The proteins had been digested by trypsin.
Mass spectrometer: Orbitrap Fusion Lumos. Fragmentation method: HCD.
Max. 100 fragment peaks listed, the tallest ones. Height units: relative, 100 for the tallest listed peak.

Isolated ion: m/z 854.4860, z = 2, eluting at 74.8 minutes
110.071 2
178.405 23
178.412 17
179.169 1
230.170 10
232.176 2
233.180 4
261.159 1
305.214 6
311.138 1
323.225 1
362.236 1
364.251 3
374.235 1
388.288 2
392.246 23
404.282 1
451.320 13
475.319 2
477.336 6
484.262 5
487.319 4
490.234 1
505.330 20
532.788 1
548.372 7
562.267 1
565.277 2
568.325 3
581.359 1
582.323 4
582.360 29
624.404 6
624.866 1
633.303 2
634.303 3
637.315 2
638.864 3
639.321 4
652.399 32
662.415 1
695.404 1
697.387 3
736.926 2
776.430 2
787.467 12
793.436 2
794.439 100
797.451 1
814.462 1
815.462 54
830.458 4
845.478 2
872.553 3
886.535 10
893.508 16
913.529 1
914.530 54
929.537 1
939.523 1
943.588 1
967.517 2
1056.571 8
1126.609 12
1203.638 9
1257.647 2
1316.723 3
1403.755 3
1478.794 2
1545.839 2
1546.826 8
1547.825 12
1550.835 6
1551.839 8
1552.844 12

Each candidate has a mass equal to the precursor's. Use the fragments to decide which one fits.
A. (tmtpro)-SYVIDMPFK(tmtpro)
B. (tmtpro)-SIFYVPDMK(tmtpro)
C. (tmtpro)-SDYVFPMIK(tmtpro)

Option B: (tmtpro)-SIFYVPDMK(tmtpro). Compare the matched b and y ions: 4 for A, 15 for B and 4 for C.

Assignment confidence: 0.99
Matched peaks: y4 at 794.439 | b5 at 914.530 | b4 at 815.462 | b3 at 652.399 | y2 at 582.360 | b1 at 392.246 | b2 at 505.330 | y5 at 893.508 | y1 at 451.320 | b7 at 1126.609 | a4 at 787.467 | a5 at 886.535 | y7 at 1203.638 | y6 at 1056.571 | cleaved tag at 305.214 | a2 at 477.336 | a3 at 624.404 | b2-18 at 487.319 | y3 at 697.387 | y8 at 1316.723 | a1 at 364.251 | b8 at 1257.647 | y4-18 at 776.430 | p-18^2 at 845.478 | b4-18 at 797.451 | int FY at 311.138 | int IF at 261.159